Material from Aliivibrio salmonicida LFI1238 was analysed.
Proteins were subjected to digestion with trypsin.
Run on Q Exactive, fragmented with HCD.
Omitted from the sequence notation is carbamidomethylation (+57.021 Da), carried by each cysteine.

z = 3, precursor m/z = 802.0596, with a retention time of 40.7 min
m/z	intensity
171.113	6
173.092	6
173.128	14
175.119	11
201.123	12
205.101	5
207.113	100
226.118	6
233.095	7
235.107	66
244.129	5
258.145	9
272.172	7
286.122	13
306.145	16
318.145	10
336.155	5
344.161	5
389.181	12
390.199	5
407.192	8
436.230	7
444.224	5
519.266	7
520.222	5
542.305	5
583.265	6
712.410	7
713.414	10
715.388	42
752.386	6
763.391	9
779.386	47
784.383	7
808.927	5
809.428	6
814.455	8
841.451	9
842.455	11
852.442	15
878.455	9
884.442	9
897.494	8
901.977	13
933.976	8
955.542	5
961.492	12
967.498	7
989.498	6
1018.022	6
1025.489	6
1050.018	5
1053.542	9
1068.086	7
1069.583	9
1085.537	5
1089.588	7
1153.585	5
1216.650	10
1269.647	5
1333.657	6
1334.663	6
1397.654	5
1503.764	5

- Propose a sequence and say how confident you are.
  AYATMVSLGIEDKM(+15.99)VPVM(+15.99)FNR
Certainty: 0.99

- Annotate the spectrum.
  207.113 a2; 235.107 b2; 779.386 y6; 715.388 y6-CH4SO; 306.145 b3; 852.442 y15-CH4SO 2+; 901.977 y16-CH4SO 2+; 961.492 y8-CH4SO; 389.181 b4-H2O; 175.119 y1; 318.145 internal YAT-H2O; 878.455 y7; 884.442 y15 2+; 1053.542 y19-CH4SO 2+; 407.192 b4; 933.976 y16 2+; 814.455 y7-CH4SO; 436.230 y3; 1089.588 y9-CH4SO; 233.095 internal TM; 519.266 y4-CH4SO; 784.383 y13 2+; 752.386 y13-CH4SO 2+; 1334.663 y11-CH4SO isotope; 583.265 y4; 1025.489 y8; 1018.022 y18-CH4SO 2+; 171.113 internal LG; 173.092 internal AT; 1333.657 y11-CH4SO; 390.199 y6 2+; 520.222 b5-H2O; 1503.764 y13-CH4SO; 205.101 internal TM-CO; 1085.537 y19 2+; 1397.654 y11; 344.161 internal M(+15.99)VP; 336.155 internal YAT; 1050.018 y18 2+; 244.129 internal DK; 1153.585 y9
Probable co-eluting peptide: SLGQFNLEGIQAAPR/2 at m/z 800.93, with 201.123 b2; 258.145 b3; 272.172 y2; 542.305 y5; 712.410 y7; 841.451 y8